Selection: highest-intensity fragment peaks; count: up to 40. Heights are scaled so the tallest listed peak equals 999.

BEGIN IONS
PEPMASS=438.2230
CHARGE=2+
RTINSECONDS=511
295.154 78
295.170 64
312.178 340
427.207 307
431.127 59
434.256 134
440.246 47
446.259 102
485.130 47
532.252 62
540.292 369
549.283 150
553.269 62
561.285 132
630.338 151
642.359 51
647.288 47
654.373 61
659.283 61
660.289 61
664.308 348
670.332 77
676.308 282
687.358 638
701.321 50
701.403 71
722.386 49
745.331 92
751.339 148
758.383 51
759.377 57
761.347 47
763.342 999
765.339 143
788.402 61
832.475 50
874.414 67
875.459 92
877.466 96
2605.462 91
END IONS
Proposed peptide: STFIDHR (50%) / STFLDHR (50%)
The sequence fits with Ile and with Leu.
Measured neutral mass: 874.431 Da
Annotation (best match):
mz,ion
687.358,y5+
540.292,y4+
312.178,y2+
427.207,y3+
295.154,y2-NH3+
670.332,y5-NH3+
788.402,y6+
701.321,b6+

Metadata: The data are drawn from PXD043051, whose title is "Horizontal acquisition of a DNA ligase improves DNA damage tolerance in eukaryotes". In terms of species, the sample is from Adineta vaga. Sample conditions: material: whole animal soluble protein extract. Digestion protease: trypsin. Mass spectrometer used: timsTOF Pro.